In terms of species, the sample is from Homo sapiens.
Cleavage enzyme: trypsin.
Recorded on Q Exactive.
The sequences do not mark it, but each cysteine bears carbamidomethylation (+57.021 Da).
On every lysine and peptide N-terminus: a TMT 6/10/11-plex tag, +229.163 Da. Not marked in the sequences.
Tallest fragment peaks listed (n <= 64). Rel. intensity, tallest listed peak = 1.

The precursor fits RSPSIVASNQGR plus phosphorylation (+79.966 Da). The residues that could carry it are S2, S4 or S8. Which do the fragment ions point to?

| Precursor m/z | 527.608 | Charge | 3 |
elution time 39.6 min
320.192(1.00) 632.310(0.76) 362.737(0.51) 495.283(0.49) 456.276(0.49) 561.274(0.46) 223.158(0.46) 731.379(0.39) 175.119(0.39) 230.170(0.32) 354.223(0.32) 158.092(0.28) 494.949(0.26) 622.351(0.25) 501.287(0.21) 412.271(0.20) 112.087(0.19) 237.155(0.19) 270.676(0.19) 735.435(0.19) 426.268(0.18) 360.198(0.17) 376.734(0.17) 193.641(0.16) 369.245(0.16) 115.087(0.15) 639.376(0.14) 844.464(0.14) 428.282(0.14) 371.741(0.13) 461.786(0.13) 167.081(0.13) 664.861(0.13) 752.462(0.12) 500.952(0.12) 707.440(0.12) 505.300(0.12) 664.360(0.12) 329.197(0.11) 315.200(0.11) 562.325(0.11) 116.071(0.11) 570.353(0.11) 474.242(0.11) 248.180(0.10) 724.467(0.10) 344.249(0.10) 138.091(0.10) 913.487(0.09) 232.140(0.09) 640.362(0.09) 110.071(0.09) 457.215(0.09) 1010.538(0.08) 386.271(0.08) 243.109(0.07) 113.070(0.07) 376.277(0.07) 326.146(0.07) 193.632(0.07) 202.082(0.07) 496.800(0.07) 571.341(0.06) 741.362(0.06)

A modification at S4 accounts for b2++ at 237.155 and b3+ at 570.353, whereas one at S2 does not. The ion evidence from y5+ at 561.274, y6+ at 632.310 and y7+ at 731.379 matches a modified S4 and not a modification on S8. The site turns out to be S4: RSPS[+79.9663]IVASNQGR.

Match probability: 99%
What each peak is:
b4-H3PO4++ 320.192
y6+ 632.310
b2-NH3+ 456.276
y5+ 561.274
y7+ 731.379
y1+ 175.119
cleaved tag 230.170
y1-NH3+ 158.092
prec-H3PO4+++ 494.949
imm. R-NH3 112.087
b2++ 237.155
b6-H3PO4++ 426.268
y3+ 360.198
b5-H3PO4++ 376.734
b1++ 193.641
b4-H3PO4+ 639.376
y8+ 844.464
b7-H3PO4++ 461.786
b5-H3PO4+ 752.462
b8-H3PO4++ 505.300
b9-H3PO4++ 562.325
b3+ 570.353
y4+ 474.242
y9-H3PO4+ 913.487
y2+ 232.140
y4-NH3+ 457.215
y10-H3PO4+ 1010.538
b1+ 386.271
internal-NQ 243.109
internal-SN 202.082